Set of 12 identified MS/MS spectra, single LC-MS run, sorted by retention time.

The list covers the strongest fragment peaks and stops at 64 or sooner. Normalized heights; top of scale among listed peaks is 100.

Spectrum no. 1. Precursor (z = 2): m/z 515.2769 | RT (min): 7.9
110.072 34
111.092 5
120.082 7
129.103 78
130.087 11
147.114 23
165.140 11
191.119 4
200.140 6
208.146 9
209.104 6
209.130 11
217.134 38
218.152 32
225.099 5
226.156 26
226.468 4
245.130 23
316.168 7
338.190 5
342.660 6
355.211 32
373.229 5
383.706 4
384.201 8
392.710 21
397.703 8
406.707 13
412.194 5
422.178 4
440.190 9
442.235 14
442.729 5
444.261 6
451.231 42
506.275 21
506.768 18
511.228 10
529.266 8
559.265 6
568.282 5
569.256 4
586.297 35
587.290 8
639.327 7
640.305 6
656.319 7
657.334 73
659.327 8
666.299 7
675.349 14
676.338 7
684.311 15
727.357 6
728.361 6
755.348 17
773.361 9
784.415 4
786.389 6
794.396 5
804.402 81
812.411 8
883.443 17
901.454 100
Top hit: KPFAGSSHAK - 0.99
Peaks accounted for:
110.072 34 H immonium
111.092 5 ?
120.082 7 F immonium
129.103 78 y1-H2O+
130.087 11 y1-NH3+
147.114 23 y1+
165.140 11 ?
191.119 4 ?
200.140 6 y2-H2O+
208.146 9 b2-H2O+
209.104 6 internal-HA
209.130 11 b2-NH3+
217.134 38 internal-PF-CO
218.152 32 y2+
225.099 5 internal-SH
226.156 26 b2+
226.468 4 ?
245.130 23 internal-PF
316.168 7 internal-PFA
338.190 5 ?
342.660 6 ?
355.211 32 y3+
373.229 5 b3+
383.706 4 ?
384.201 8 ?
392.710 21 ?
397.703 8 b8-H2O++
406.707 13 b8++
412.194 5 ?
422.178 4 ?
440.190 9 ?
442.235 14 ?
442.729 5 ?
444.261 6 b4+
451.231 42 y9++
506.275 21 precursor-H2O++
506.768 18 precursor-NH3++
511.228 10 ?
529.266 8 ?
559.265 6 ?
568.282 5 y6-H2O+
569.256 4 ?
586.297 35 y6+
587.290 8 ?
639.327 7 y7-H2O+
640.305 6 y7-NH3+
656.319 7 ?
657.334 73 y7+
659.327 8 ?
666.299 7 ?
675.349 14 b7+
676.338 7 ?
684.311 15 ?
727.357 6 ?
728.361 6 ?
755.348 17 ?
773.361 9 ?
784.415 4 a8+
786.389 6 y8-H2O+
794.396 5 b8-H2O+
804.402 81 y8+
812.411 8 b8+
883.443 17 b9+
901.454 100 y9+

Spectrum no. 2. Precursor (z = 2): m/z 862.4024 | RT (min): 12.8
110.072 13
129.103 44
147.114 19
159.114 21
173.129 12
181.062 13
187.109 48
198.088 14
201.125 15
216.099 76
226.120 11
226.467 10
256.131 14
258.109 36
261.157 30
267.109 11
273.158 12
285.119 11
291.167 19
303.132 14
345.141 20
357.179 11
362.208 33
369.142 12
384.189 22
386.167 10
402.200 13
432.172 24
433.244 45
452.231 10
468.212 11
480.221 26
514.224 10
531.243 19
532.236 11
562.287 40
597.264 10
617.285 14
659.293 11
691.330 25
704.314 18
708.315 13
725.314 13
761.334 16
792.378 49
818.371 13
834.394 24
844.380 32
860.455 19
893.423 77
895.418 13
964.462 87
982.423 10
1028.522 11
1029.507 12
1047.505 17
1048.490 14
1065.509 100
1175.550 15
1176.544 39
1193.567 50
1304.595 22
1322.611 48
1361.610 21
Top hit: VSSQEQTATTEEATNK - 0.99
Peaks accounted for:
110.072 13 ?
129.103 44 y1-H2O+
147.114 19 y1+
159.114 21 a2+
173.129 12 ?
181.062 13 ?
187.109 48 b2+
198.088 14 internal-SQ-H2O
201.125 15 ?
216.099 76 internal-SQ
226.120 11 ?
226.467 10 ?
256.131 14 b3-H2O+
258.109 36 internal-QE
261.157 30 y2+
267.109 11 ?
273.158 12 ?
285.119 11 internal-SSQ-H2O
291.167 19 ?
303.132 14 internal-SSQ
345.141 20 internal-SQE
357.179 11 ?
362.208 33 y3+
369.142 12 ?
384.189 22 b4-H2O+
386.167 10 internal-QEQ
402.200 13 b4+
432.172 24 internal-SSQE
433.244 45 y4+
452.231 10 ?
468.212 11 ?
480.221 26 ?
514.224 10 ?
531.243 19 b5+
532.236 11 ?
562.287 40 y5+
597.264 10 ?
617.285 14 ?
659.293 11 ?
691.330 25 y6+
704.314 18 ?
708.315 13 ?
725.314 13 ?
761.334 16 ?
792.378 49 y7+
818.371 13 ?
834.394 24 ?
844.380 32 ?
860.455 19 ?
893.423 77 y8+
895.418 13 ?
964.462 87 y9+
982.423 10 ?
1028.522 11 ?
1029.507 12 ?
1047.505 17 y10-H2O+
1048.490 14 y10-NH3+
1065.509 100 y10+
1175.550 15 y11-H2O+
1176.544 39 y11-NH3+
1193.567 50 y11+
1304.595 22 y12-H2O+
1322.611 48 y12+
1361.610 21 ?

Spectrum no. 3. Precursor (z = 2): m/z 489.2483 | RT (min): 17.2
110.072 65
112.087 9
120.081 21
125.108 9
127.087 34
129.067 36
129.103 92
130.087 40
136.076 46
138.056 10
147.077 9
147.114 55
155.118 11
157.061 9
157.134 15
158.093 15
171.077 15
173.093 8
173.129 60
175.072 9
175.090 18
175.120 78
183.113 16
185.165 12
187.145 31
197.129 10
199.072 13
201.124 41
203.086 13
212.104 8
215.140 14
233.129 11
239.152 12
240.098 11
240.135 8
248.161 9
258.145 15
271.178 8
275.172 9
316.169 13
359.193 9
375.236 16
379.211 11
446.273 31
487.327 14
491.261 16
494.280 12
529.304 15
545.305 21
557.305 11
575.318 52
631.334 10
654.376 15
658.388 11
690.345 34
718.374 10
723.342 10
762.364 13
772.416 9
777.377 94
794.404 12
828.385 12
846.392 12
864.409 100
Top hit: LSSDEASLR - 0.99
Peaks accounted for:
110.072 65 ?
112.087 9 R-NH3 immonium
120.081 21 ?
125.108 9 ?
127.087 34 ?
129.067 36 ?
129.103 92 ?
130.087 40 ?
136.076 46 ?
138.056 10 ?
147.077 9 ?
147.114 55 ?
155.118 11 ?
157.061 9 ?
157.134 15 ?
158.093 15 y1-NH3+
171.077 15 ?
173.093 8 ?
173.129 60 a2+
175.072 9 ?
175.090 18 ?
175.120 78 y1+
183.113 16 b2-H2O+
185.165 12 ?
187.145 31 ?
197.129 10 ?
199.072 13 ?
201.124 41 b2+
203.086 13 ?
212.104 8 ?
215.140 14 ?
233.129 11 ?
239.152 12 ?
240.098 11 ?
240.135 8 ?
248.161 9 ?
258.145 15 ?
271.178 8 y2-NH3+
275.172 9 ?
316.169 13 ?
359.193 9 ?
375.236 16 y3+
379.211 11 ?
446.273 31 y4+
487.327 14 ?
491.261 16 ?
494.280 12 ?
529.304 15 ?
545.305 21 ?
557.305 11 y5-H2O+
575.318 52 y5+
631.334 10 ?
654.376 15 ?
658.388 11 ?
690.345 34 y6+
718.374 10 ?
723.342 10 ?
762.364 13 ?
772.416 9 ?
777.377 94 y7+
794.404 12 ?
828.385 12 ?
846.392 12 y8-H2O+
864.409 100 y8+

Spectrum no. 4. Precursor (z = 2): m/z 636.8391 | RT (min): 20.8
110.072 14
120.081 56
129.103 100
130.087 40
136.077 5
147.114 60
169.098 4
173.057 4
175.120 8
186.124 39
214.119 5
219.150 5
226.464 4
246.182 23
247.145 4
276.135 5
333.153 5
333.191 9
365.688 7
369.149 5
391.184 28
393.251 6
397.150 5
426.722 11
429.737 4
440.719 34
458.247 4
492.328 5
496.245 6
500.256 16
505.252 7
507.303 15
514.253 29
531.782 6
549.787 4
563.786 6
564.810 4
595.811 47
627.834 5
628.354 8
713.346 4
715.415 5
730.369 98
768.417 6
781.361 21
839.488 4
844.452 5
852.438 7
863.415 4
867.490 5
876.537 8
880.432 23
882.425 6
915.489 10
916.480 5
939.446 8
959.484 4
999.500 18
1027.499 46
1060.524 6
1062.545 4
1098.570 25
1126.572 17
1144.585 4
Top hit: GSDHLRDVFVK - 0.99
Peaks accounted for:
110.072 14 H immonium
120.081 56 F immonium
129.103 100 y1-H2O+
130.087 40 y1-NH3+
136.077 5 ?
147.114 60 y1+
169.098 4 ?
173.057 4 ?
175.120 8 ?
186.124 39 ?
214.119 5 ?
219.150 5 internal-VF-CO
226.464 4 ?
246.182 23 y2+
247.145 4 internal-VF
276.135 5 ?
333.153 5 ?
333.191 9 ?
365.688 7 ?
369.149 5 ?
391.184 28 b7++
393.251 6 y3+
397.150 5 b4+
426.722 11 ?
429.737 4 ?
440.719 34 b8++
458.247 4 ?
492.328 5 ?
496.245 6 ?
500.256 16 ?
505.252 7 b9-H2O++
507.303 15 y8++
514.253 29 b9++
531.782 6 ?
549.787 4 ?
563.786 6 b10++
564.810 4 y9++
595.811 47 ?
627.834 5 precursor-H2O++
628.354 8 ?
713.346 4 ?
715.415 5 ?
730.369 98 ?
768.417 6 ?
781.361 21 b7+
839.488 4 ?
844.452 5 ?
852.438 7 a8+
863.415 4 b8-NH3+
867.490 5 ?
876.537 8 y7+
880.432 23 b8+
882.425 6 ?
915.489 10 ?
916.480 5 ?
939.446 8 ?
959.484 4 ?
999.500 18 a9+
1027.499 46 b9+
1060.524 6 ?
1062.545 4 ?
1098.570 25 a10+
1126.572 17 b10+
1144.585 4 ?

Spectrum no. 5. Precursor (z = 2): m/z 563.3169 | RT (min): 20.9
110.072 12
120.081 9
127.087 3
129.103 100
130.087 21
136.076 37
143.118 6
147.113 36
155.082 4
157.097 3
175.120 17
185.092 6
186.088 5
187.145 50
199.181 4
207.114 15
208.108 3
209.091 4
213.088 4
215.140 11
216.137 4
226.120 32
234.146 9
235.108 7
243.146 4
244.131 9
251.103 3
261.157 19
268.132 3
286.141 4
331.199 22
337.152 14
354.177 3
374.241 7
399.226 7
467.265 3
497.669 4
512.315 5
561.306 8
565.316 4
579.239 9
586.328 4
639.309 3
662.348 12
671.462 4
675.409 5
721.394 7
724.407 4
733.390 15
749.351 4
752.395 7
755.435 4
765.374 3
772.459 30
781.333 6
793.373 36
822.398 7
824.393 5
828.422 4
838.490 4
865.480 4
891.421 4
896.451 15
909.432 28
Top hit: [Gln->pyro-Glu]-QNKPSTLLNK - 0.99
Peaks accounted for:
110.072 12 ?
120.081 9 ?
127.087 3 ?
129.103 100 y1-H2O+
130.087 21 y1-NH3+
136.076 37 ?
143.118 6 ?
147.113 36 y1+
155.082 4 ?
157.097 3 ?
175.120 17 ?
185.092 6 ?
186.088 5 ?
187.145 50 ?
199.181 4 ?
207.114 15 ?
208.108 3 ?
209.091 4 ?
213.088 4 ?
215.140 11 ?
216.137 4 ?
226.120 32 ?
234.146 9 ?
235.108 7 ?
243.146 4 y2-H2O+
244.131 9 y2-NH3+
251.103 3 ?
261.157 19 y2+
268.132 3 internal-PST-H2O
286.141 4 internal-PST
331.199 22 ?
337.152 14 b3-NH3+
354.177 3 b3+
374.241 7 y3+
399.226 7 internal-PSTL
467.265 3 ?
497.669 4 ?
512.315 5 ?
561.306 8 ?
565.316 4 ?
579.239 9 ?
586.328 4 ?
639.309 3 b6+
662.348 12 ?
671.462 4 ?
675.409 5 y6+
721.394 7 ?
724.407 4 ?
733.390 15 ?
749.351 4 ?
752.395 7 b7+
755.435 4 y7-NH3+
765.374 3 ?
772.459 30 y7+
781.333 6 ?
793.373 36 ?
822.398 7 ?
824.393 5 ?
828.422 4 ?
838.490 4 ?
865.480 4 b8+
891.421 4 ?
896.451 15 ?
909.432 28 ?

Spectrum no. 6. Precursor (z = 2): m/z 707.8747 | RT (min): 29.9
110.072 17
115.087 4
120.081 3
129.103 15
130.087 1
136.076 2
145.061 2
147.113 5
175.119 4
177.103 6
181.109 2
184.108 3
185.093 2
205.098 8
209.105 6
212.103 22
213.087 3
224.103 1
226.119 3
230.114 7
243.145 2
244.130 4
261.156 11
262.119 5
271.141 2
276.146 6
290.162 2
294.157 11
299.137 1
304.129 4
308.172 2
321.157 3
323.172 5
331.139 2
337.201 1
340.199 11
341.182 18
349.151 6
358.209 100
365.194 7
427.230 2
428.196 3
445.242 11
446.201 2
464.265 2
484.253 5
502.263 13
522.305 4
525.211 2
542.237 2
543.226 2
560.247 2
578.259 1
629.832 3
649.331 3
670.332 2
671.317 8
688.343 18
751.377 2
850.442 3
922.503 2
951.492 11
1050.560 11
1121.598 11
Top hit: GVHAVTVNDYLAR - 0.99
Peaks accounted for:
110.072 17 H immonium
115.087 4 ?
120.081 3 ?
129.103 15 a2+
130.087 1 ?
136.076 2 Y immonium
145.061 2 ?
147.113 5 ?
175.119 4 y1+
177.103 6 ?
181.109 2 ?
184.108 3 ?
185.093 2 ?
205.098 8 ?
209.105 6 ?
212.103 22 ?
213.087 3 ?
224.103 1 ?
226.119 3 ?
230.114 7 ?
243.145 2 ?
244.130 4 ?
261.156 11 ?
262.119 5 ?
271.141 2 ?
276.146 6 b3-H2O+
290.162 2 ?
294.157 11 b3+
299.137 1 ?
304.129 4 ?
308.172 2 internal-VHA
321.157 3 ?
323.172 5 ?
331.139 2 ?
337.201 1 a4+
340.199 11 ?
341.182 18 ?
349.151 6 ?
358.209 100 ?
365.194 7 b4+
427.230 2 ?
428.196 3 ?
445.242 11 ?
446.201 2 ?
464.265 2 b5+
484.253 5 ?
502.263 13 ?
522.305 4 y4+
525.211 2 ?
542.237 2 ?
543.226 2 ?
560.247 2 ?
578.259 1 ?
629.832 3 y11++
649.331 3 ?
670.332 2 ?
671.317 8 ?
688.343 18 ?
751.377 2 y6+
850.442 3 y7+
922.503 2 ?
951.492 11 y8+
1050.560 11 y9+
1121.598 11 y10+

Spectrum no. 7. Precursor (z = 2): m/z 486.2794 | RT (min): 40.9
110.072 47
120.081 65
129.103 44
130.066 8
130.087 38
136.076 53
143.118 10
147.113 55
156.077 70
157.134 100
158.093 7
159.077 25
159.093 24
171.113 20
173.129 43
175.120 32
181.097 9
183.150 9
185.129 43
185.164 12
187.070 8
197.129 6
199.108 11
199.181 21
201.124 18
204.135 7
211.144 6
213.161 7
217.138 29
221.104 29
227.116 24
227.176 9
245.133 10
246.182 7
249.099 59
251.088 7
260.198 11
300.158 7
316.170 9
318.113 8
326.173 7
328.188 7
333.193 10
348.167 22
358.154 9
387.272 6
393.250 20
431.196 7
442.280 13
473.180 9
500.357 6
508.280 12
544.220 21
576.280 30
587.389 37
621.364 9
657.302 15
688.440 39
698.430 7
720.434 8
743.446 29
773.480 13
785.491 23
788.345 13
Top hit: DAPTSLLVR - 0.90
Peaks accounted for:
110.072 47 ?
120.081 65 ?
129.103 44 ?
130.066 8 ?
130.087 38 ?
136.076 53 ?
143.118 10 ?
147.113 55 ?
156.077 70 ?
157.134 100 ?
158.093 7 y1-NH3+
159.077 25 a2+
159.093 24 ?
171.113 20 ?
173.129 43 ?
175.120 32 y1+
181.097 9 ?
183.150 9 ?
185.129 43 ?
185.164 12 ?
187.070 8 b2+
197.129 6 ?
199.108 11 ?
199.181 21 ?
201.124 18 ?
204.135 7 ?
211.144 6 ?
213.161 7 ?
217.138 29 ?
221.104 29 ?
227.116 24 ?
227.176 9 ?
245.133 10 ?
246.182 7 ?
249.099 59 ?
251.088 7 ?
260.198 11 ?
300.158 7 ?
316.170 9 ?
318.113 8 ?
326.173 7 ?
328.188 7 ?
333.193 10 ?
348.167 22 ?
358.154 9 ?
387.272 6 y3+
393.250 20 y7++
431.196 7 ?
442.280 13 ?
473.180 9 ?
500.357 6 y4+
508.280 12 ?
544.220 21 ?
576.280 30 ?
587.389 37 y5+
621.364 9 ?
657.302 15 ?
688.440 39 y6+
698.430 7 ?
720.434 8 ?
743.446 29 ?
773.480 13 ?
785.491 23 y7+
788.345 13 ?

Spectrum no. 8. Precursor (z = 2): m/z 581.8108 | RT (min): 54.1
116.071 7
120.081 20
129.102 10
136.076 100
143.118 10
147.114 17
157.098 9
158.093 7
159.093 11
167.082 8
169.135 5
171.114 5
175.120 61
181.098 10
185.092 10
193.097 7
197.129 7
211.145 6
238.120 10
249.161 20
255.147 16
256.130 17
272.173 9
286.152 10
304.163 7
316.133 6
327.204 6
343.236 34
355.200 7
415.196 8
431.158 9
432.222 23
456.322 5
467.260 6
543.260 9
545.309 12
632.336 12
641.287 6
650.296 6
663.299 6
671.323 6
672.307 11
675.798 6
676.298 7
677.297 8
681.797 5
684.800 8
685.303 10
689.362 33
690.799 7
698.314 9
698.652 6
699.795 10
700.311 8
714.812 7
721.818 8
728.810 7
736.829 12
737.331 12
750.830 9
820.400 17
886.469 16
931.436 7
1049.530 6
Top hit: IYDEWLPVK - 0.99
Peaks accounted for:
116.071 7 ?
120.081 20 ?
129.102 10 y1-H2O+
136.076 100 Y immonium
143.118 10 ?
147.114 17 y1+
157.098 9 ?
158.093 7 ?
159.093 11 W immonium
167.082 8 ?
169.135 5 ?
171.114 5 ?
175.120 61 ?
181.098 10 ?
185.092 10 ?
193.097 7 ?
197.129 7 ?
211.145 6 ?
238.120 10 ?
249.161 20 a2+
255.147 16 ?
256.130 17 ?
272.173 9 ?
286.152 10 ?
304.163 7 ?
316.133 6 ?
327.204 6 ?
343.236 34 y3+
355.200 7 ?
415.196 8 ?
431.158 9 internal-DEW
432.222 23 ?
456.322 5 y4+
467.260 6 ?
543.260 9 ?
545.309 12 ?
632.336 12 ?
641.287 6 ?
650.296 6 ?
663.299 6 ?
671.323 6 ?
672.307 11 ?
675.798 6 ?
676.298 7 ?
677.297 8 ?
681.797 5 ?
684.800 8 ?
685.303 10 ?
689.362 33 ?
690.799 7 ?
698.314 9 ?
698.652 6 ?
699.795 10 ?
700.311 8 ?
714.812 7 ?
721.818 8 ?
728.810 7 ?
736.829 12 ?
737.331 12 ?
750.830 9 ?
820.400 17 b6+
886.469 16 y7+
931.436 7 ?
1049.530 6 y8+

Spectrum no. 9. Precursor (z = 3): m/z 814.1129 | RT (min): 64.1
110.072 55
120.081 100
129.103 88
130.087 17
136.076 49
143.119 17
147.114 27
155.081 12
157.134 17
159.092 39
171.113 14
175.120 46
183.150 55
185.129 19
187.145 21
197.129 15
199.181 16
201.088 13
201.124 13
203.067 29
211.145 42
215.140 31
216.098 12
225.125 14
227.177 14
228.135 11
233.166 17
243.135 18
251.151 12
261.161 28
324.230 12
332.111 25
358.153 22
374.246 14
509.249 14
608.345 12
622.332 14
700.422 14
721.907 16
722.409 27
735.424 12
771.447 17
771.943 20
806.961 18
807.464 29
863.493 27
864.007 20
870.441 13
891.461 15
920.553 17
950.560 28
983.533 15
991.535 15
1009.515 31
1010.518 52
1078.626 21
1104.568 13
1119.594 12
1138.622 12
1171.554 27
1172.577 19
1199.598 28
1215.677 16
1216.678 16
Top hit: ALLEVETQVPLQQQQLLYNGR - 0.90
Peaks accounted for:
110.072 55 ?
120.081 100 ?
129.103 88 ?
130.087 17 ?
136.076 49 Y immonium
143.119 17 ?
147.114 27 ?
155.081 12 ?
157.134 17 a2+
159.092 39 ?
171.113 14 ?
175.120 46 y1+
183.150 55 ?
185.129 19 b2+
187.145 21 ?
197.129 15 ?
199.181 16 ?
201.088 13 ?
201.124 13 ?
203.067 29 ?
211.145 42 ?
215.140 31 ?
216.098 12 ?
225.125 14 ?
227.177 14 ?
228.135 11 ?
233.166 17 ?
243.135 18 ?
251.151 12 ?
261.161 28 ?
324.230 12 ?
332.111 25 ?
358.153 22 ?
374.246 14 ?
509.249 14 y4+
608.345 12 ?
622.332 14 y5+
700.422 14 ?
721.907 16 ?
722.409 27 ?
735.424 12 y6+
771.447 17 ?
771.943 20 ?
806.961 18 ?
807.464 29 ?
863.493 27 ?
864.007 20 ?
870.441 13 ?
891.461 15 ?
920.553 17 ?
950.560 28 ?
983.533 15 ?
991.535 15 y8+
1009.515 31 ?
1010.518 52 ?
1078.626 21 ?
1104.568 13 ?
1119.594 12 y9+
1138.622 12 ?
1171.554 27 ?
1172.577 19 ?
1199.598 28 ?
1215.677 16 ?
1216.678 16 ?

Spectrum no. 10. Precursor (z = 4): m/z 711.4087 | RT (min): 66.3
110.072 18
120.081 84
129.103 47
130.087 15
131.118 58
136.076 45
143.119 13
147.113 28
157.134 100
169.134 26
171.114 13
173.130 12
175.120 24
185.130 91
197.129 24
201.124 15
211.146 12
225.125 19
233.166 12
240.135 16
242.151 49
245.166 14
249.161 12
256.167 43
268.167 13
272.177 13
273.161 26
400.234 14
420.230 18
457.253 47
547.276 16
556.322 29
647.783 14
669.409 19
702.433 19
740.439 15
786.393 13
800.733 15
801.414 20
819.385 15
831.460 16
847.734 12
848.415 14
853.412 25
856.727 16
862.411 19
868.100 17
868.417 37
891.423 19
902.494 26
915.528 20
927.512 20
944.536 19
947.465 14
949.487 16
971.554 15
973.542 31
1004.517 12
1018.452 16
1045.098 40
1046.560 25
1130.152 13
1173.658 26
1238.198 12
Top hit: ALALGASGIFIGRPVVFSLAAEGEAGIKK - 0.90
Peaks accounted for:
110.072 18 ?
120.081 84 F immonium
129.103 47 y1-H2O+
130.087 15 y1-NH3+
131.118 58 ?
136.076 45 ?
143.119 13 ?
147.113 28 y1+
157.134 100 a2+
169.134 26 ?
171.114 13 ?
173.130 12 ?
175.120 24 ?
185.130 91 b2+
197.129 24 ?
201.124 15 ?
211.146 12 ?
225.125 19 ?
233.166 12 ?
240.135 16 ?
242.151 49 internal-ALG
245.166 14 ?
249.161 12 ?
256.167 43 b3+
268.167 13 ?
272.177 13 ?
273.161 26 ?
400.234 14 ?
420.230 18 ?
457.253 47 ?
547.276 16 ?
556.322 29 ?
647.783 14 ?
669.409 19 ?
702.433 19 ?
740.439 15 ?
786.393 13 ?
800.733 15 ?
801.414 20 ?
819.385 15 ?
831.460 16 y8+
847.734 12 ?
848.415 14 ?
853.412 25 ?
856.727 16 ?
862.411 19 ?
868.100 17 ?
868.417 37 ?
891.423 19 ?
902.494 26 y9+
915.528 20 ?
927.512 20 ?
944.536 19 ?
947.465 14 ?
949.487 16 ?
971.554 15 ?
973.542 31 y10+
1004.517 12 ?
1018.452 16 ?
1045.098 40 y20++
1046.560 25 ?
1130.152 13 y22++
1173.658 26 y12+
1238.198 12 ?

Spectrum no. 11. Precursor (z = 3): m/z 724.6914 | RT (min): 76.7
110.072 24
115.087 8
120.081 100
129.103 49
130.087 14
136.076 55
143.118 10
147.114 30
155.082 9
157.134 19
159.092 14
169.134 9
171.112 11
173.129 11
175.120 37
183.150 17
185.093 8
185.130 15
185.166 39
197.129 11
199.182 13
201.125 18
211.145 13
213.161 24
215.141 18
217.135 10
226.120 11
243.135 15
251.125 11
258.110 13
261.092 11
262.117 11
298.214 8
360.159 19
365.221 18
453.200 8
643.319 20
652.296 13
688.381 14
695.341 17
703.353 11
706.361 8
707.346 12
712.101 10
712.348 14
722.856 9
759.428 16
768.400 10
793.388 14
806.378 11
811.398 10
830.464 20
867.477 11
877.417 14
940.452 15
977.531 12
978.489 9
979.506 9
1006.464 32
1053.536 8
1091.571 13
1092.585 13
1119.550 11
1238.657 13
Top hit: RATGQEYAELLEEFMSAVK - 0.90
Peaks accounted for:
110.072 24 ?
115.087 8 ?
120.081 100 F immonium
129.103 49 y1-H2O+
130.087 14 y1-NH3+
136.076 55 Y immonium
143.118 10 ?
147.114 30 y1+
155.082 9 ?
157.134 19 ?
159.092 14 ?
169.134 9 ?
171.112 11 ?
173.129 11 ?
175.120 37 ?
183.150 17 ?
185.093 8 ?
185.130 15 ?
185.166 39 ?
197.129 11 ?
199.182 13 ?
201.125 18 ?
211.145 13 ?
213.161 24 ?
215.141 18 ?
217.135 10 ?
226.120 11 ?
243.135 15 ?
251.125 11 ?
258.110 13 ?
261.092 11 ?
262.117 11 ?
298.214 8 ?
360.159 19 ?
365.221 18 ?
453.200 8 ?
643.319 20 b6+
652.296 13 ?
688.381 14 ?
695.341 17 ?
703.353 11 ?
706.361 8 ?
707.346 12 ?
712.101 10 ?
712.348 14 ?
722.856 9 ?
759.428 16 ?
768.400 10 ?
793.388 14 y7-H2O+
806.378 11 b7+
811.398 10 y7+
830.464 20 ?
867.477 11 ?
877.417 14 b8+
940.452 15 y8+
977.531 12 ?
978.489 9 ?
979.506 9 ?
1006.464 32 b9+
1053.536 8 y9+
1091.571 13 ?
1092.585 13 ?
1119.550 11 b10+
1238.657 13 ?

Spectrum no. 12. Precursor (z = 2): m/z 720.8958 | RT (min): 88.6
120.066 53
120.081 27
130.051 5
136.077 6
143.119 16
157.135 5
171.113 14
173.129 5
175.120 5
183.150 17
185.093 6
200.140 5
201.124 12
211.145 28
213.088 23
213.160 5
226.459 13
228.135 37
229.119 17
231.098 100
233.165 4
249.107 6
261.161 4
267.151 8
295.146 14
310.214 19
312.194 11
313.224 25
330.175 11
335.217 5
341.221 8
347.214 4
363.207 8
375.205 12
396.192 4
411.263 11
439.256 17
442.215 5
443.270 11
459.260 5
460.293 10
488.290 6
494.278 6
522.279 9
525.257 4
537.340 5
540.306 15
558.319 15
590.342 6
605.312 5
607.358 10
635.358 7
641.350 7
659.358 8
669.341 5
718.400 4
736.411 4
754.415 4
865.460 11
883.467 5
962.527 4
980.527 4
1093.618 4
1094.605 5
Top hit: LGGIFFFTPLVET - 0.99
Peaks accounted for:
120.066 53 y1+
120.081 27 F immonium
130.051 5 ?
136.077 6 ?
143.119 16 a2+
157.135 5 ?
171.113 14 b2+
173.129 5 ?
175.120 5 ?
183.150 17 internal-PL-CO
185.093 6 ?
200.140 5 a3+
201.124 12 internal-VE-CO
211.145 28 internal-PL
213.088 23 ?
213.160 5 internal-LV
226.459 13 ?
228.135 37 b3+
229.119 17 internal-VE
231.098 100 y2-H2O+
233.165 4 internal-IF-CO
249.107 6 y2+
261.161 4 internal-IF
267.151 8 internal-FF-CO
295.146 14 internal-FF
310.214 19 internal-PLV
312.194 11 internal-TPL
313.224 25 a4+
330.175 11 ?
335.217 5 ?
341.221 8 b4+
347.214 4 ?
363.207 8 ?
375.205 12 internal-GGIF
396.192 4 internal-FFT
411.263 11 internal-TPLV
439.256 17 internal-PLVE
442.215 5 internal-FFF
443.270 11 ?
459.260 5 internal-FTPL
460.293 10 a5+
488.290 6 b5+
494.278 6 ?
522.279 9 ?
525.257 4 ?
537.340 5 ?
540.306 15 y5-H2O+
558.319 15 y5+
590.342 6 ?
605.312 5 ?
607.358 10 a6+
635.358 7 b6+
641.350 7 y6-H2O+
659.358 8 y6+
669.341 5 ?
718.400 4 ?
736.411 4 ?
754.415 4 ?
865.460 11 b8-H2O+
883.467 5 b8+
962.527 4 b9-H2O+
980.527 4 b9+
1093.618 4 b10+
1094.605 5 ?

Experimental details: Digest: trypsin. The peptide ions were fragmented by HCD.